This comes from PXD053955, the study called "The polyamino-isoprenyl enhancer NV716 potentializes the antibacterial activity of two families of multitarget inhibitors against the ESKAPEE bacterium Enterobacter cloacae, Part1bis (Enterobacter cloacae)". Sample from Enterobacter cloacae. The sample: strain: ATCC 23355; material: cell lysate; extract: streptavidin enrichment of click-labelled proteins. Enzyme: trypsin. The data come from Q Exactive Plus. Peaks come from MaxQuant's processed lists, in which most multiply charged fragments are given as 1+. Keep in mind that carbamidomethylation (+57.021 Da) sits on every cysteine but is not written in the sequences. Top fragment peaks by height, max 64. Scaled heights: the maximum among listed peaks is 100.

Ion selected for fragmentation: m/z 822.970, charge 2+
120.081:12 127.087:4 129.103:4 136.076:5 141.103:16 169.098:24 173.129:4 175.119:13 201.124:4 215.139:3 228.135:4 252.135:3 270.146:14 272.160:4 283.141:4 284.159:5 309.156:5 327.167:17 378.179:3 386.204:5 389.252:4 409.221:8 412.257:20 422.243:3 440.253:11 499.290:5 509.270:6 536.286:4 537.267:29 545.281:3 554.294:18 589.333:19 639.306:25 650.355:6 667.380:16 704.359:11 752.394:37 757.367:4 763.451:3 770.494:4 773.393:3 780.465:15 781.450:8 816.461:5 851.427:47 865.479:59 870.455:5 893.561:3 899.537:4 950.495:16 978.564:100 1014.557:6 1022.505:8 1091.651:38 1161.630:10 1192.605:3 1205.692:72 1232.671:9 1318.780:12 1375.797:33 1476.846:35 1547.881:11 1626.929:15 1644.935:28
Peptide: PATGLNILLITEYAR
Reliability: 99%
Alternative assignments: -
Modified residues: none
Calculated mass: 1643.9247 Da
Cleavages seen: 12 of 14
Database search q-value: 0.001
Order not fixed by the main ion series: T11-E12, Y13-A14
Ion assignments: 136.08 = immonium Y | 141.10 = a2 | 169.10 = b2 | 175.12 = y1 | 215.14 = internal IT | 228.14 = internal LN | 252.14 = b3-H2O | 270.15 = b3 | 272.16 = internal TGL | 309.16 = b4-H2O | 327.17 = b4 | 386.20 = internal TGLN | 409.22 = y3 | 412.26 = a5 | 422.24 = b5-H2O | 440.25 = b5 | 536.29 = b6-H2O | 537.27 = b6-NH3 | 554.29 = b6 | 639.31 = y5 | 650.36 = b7-NH3 | 667.38 = b7 | 752.39 = y6 | 780.47 = b8 | 865.48 = y7 | 978.56 = y8 | 1091.65 = y9 | 1205.69 = y10 | 1318.78 = y11 | 1375.80 = y12 | 1476.85 = y13 | 1547.88 = y14 | 1644.94 = parent